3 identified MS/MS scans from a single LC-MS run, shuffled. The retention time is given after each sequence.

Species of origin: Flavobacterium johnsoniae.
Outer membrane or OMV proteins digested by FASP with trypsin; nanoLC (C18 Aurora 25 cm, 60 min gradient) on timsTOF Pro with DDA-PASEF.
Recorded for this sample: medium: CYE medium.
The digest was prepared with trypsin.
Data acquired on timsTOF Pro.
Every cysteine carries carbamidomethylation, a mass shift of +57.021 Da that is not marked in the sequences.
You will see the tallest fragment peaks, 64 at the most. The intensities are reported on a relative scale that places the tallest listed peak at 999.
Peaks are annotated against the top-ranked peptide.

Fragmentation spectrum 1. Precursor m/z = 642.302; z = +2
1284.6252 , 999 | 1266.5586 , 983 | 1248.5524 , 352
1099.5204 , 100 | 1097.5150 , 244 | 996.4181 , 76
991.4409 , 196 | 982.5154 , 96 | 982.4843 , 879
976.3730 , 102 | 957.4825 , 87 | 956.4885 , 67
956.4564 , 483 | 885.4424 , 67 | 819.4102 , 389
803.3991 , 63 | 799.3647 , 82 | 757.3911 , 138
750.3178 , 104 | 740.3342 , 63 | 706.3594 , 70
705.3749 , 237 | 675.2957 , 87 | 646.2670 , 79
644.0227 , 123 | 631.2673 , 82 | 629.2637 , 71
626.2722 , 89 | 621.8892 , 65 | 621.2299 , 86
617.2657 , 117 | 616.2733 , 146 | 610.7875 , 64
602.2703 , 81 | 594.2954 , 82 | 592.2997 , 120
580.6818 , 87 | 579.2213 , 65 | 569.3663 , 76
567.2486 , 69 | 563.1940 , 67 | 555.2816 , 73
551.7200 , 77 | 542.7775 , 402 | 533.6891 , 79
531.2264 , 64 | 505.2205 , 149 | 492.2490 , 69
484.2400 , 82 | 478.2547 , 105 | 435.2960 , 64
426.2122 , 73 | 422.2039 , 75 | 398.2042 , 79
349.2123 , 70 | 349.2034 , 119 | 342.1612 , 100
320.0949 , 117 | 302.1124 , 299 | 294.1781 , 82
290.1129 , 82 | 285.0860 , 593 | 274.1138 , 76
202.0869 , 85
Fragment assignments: 349.2123: y3, 478.2547: y4, 592.2997: y5, 705.3749: y6, 819.4102: y7, 982.4843: y8, 1097.5150: y9, 302.1124: b2, 579.2213: b4, 274.1138: a2
Plausible peptides: {"WDYNINETTK": 0.99}
RT: 41.5 min

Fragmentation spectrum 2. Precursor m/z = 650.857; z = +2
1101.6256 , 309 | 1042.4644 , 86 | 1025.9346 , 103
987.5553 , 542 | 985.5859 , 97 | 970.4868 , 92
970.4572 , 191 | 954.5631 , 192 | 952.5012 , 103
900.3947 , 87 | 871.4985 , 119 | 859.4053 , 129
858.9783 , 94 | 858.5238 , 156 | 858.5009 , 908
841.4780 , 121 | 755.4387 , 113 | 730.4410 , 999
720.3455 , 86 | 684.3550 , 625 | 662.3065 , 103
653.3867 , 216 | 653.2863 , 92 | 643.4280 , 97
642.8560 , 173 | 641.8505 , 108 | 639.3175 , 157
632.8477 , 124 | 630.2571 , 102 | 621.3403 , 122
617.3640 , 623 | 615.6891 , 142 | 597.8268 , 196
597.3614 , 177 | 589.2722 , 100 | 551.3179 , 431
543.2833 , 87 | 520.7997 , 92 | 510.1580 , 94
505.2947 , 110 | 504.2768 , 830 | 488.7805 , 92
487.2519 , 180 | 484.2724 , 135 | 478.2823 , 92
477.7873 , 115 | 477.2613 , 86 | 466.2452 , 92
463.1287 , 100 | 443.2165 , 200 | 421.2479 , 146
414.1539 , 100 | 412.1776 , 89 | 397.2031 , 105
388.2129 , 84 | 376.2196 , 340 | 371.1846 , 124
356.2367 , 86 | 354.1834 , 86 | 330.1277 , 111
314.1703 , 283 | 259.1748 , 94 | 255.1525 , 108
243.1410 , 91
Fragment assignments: 376.2196: y4, 504.2768: y5, 617.3640: y6, 730.4410: y7, 858.5009: y8, 987.5553: y9, 314.1703: b3, 443.2165: b4, 684.3550: b6, 487.2519: y5-NH3, 841.4780: y8-NH3, 421.2479: y8-NH3^2+, 641.8505: precursor-H2O^2+, 484.2724: int(LEQL)
Plausible peptides: {"AELEQLIQTAGK": 0.99}
RT: 61.7 min

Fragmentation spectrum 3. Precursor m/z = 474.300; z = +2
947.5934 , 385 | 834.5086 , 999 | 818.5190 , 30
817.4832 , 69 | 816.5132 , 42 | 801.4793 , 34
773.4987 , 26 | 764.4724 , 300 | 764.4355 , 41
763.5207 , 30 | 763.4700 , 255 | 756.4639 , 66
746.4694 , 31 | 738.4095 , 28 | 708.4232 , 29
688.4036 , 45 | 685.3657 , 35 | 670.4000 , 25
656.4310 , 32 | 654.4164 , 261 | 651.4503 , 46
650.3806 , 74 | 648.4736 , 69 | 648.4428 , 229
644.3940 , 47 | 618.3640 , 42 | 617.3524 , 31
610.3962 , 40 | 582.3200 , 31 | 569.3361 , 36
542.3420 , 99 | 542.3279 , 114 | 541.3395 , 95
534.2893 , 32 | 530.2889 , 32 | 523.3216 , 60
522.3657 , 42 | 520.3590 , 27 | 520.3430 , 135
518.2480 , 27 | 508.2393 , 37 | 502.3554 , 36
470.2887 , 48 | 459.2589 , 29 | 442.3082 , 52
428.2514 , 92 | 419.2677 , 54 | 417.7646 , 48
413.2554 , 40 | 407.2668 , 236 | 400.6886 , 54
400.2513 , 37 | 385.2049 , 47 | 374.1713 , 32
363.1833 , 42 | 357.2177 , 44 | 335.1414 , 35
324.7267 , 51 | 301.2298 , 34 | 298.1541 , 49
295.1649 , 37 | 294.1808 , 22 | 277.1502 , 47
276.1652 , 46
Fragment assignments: 294.1808: y2, 407.2668: y3, 520.3430: y4, 648.4428: y5, 324.7267: y5^2+, 763.4700: y6, 834.5086: y7, 417.7646: y7^2+, 428.2514: b4, 541.3395: b5, 654.4164: b6, 801.4793: b7, 277.1502: y2-NH3, 816.5132: y7-H2O, 817.4832: y7-NH3, 523.3216: b5-H2O, 947.5934: precursor
Plausible peptides: {"IADKLLFK": 0.99}
RT: 42.9 min